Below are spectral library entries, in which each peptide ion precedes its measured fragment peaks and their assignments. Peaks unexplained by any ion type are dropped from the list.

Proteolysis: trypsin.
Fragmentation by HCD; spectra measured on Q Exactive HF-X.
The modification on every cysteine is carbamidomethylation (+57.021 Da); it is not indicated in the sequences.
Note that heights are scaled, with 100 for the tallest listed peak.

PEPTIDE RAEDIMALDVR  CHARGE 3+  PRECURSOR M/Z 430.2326
104.0546 / 50 (immonium M)
157.1355 / 13 (AL-28 internal)
158.0944 / 5 (y1-17)
175.1213 / 37 (y1)
185.1309 / 8 (AL internal)
274.1908 / 90 (y2)
372.1933 / 8 (y3-17)
389.2190 / 23 (y3)
472.2211 / 100 (b4)
502.3054 / 24 (y4)
573.3426 / 56 (y5)
585.3080 / 77 (b5)
704.3834 / 16 (y6)
716.3489 / 19 (b6)
787.3864 / 9 (b7)
Posterior probability: 0.99

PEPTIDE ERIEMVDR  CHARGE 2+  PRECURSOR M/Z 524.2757
102.0566 / 9 (a1)
104.0546 / 12 (immonium M)
112.0891 / 12 (immonium R-17)
158.0941 / 15 (y1-17)
175.1215 / 100 (y1)
269.1279 / 13 (b2-17)
273.1235 / 9 (y2-17)
286.1573 / 11 (b2)
451.2325 / 12 (y7-17^2)
459.7515 / 46 (y7^2)
515.2682 / 56 (precursor-18^2)
520.2610 / 17 (y4)
528.2836 / 12 (b4)
642.3016 / 12 (b5-17)
649.3101 / 16 (y5)
659.3276 / 10 (b5)
758.3994 / 9 (b6)
762.3935 / 21 (y6)
873.4240 / 44 (b7)
Posterior probability: 0.99

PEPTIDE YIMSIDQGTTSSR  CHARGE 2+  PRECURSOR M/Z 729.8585
104.0546 / 8 (immonium M)
136.0775 / 45 (immonium Y)
173.1305 / 3 (SI-28 internal)
175.1214 / 4 (y1)
191.0879 / 3 (MS-28 internal)
201.0714 / 2 (MS-18 internal)
201.1260 / 3 (SI internal)
217.1392 / 4 (IM-28 internal)
219.0829 / 9 (MS internal)
244.0957 / 2 (DQ internal)
245.1335 / 3 (IM internal)
249.1630 / 100 (a2)
262.1541 / 3 (y2)
277.1584 / 63 (b2)
301.1180 / 2 (DQG internal)
314.1572 / 9 (IMS-18 internal)
316.1555 / 2 (SID internal)
332.1673 / 3 (IMS internal)
349.1869 / 5 (y3)
408.2004 / 5 (b3)
414.2056 / 2 (IDQG internal)
447.1981 / 5 (MSID internal)
450.2376 / 6 (y4)
467.2398 / 2 (a4)
477.2219 / 12 (b4-18)
482.7450 / 2 (y9^2)
495.2350 / 6 (b4)
551.2848 / 5 (y5)
582.7773 / 2 (y11-18^2)
590.3060 / 3 (b5-18)
591.7783 / 3 (y11^2)
718.3578 / 2 (y7-18)
719.3400 / 4 (y7-17)
736.3677 / 28 (y7)
964.4818 / 19 (y9)
1033.5059 / 3 (y10-18)
1034.4911 / 2 (y10-17)
1051.5151 / 48 (y10)
1164.5474 / 4 (y11-18)
1165.5365 / 2 (y11-17)
1182.5568 / 60 (y11)
Posterior probability: 0.99